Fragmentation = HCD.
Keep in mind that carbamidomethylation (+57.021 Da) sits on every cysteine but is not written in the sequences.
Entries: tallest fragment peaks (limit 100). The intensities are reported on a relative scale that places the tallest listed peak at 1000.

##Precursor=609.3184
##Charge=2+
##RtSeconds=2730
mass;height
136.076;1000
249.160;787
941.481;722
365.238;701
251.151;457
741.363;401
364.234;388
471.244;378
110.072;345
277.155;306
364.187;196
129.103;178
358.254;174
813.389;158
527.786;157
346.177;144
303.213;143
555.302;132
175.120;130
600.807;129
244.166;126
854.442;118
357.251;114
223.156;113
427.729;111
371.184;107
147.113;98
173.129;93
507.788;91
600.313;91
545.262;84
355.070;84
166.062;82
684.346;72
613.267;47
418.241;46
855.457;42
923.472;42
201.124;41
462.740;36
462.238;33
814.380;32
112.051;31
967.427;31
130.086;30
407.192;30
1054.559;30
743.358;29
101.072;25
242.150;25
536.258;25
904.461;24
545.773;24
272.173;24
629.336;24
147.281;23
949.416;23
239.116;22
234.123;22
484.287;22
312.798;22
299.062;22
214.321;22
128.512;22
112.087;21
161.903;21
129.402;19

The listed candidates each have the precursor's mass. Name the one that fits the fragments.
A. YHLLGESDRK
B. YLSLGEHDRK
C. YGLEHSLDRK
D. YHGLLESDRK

Option: B; peptide: YLSLGEHDRK.

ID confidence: very high, 99%
Peak identities:
- 110.072: imm(H)
- 112.087: imm(R-NH3)
- 129.103: y1-H2O
- 130.086: y1-NH3
- 136.076: imm(Y)
- 147.113: y1
- 173.129: internal-LS-CO
- 201.124: internal-LS
- 249.160: a2
- 277.155: b2
- 303.213: y2
- 346.177: b3-H2O
- 364.187: b3
- 371.184: y6(2+)
- 418.241: y3
- 427.729: y7(2+)
- 462.238: y8-H2O(2+)
- 462.740: y8-H2O(2+) M+1
- 471.244: y8(2+)
- 527.786: y9(2+)
- 536.258: b9(2+)
- 555.302: y4
- 600.313: p-H2O(2+)
- 600.807: p-NH3(2+)
- 684.346: y5
- 741.363: y6
- 854.442: y7
- 923.472: y8-H2O
- 941.481: y8
- 1054.559: y9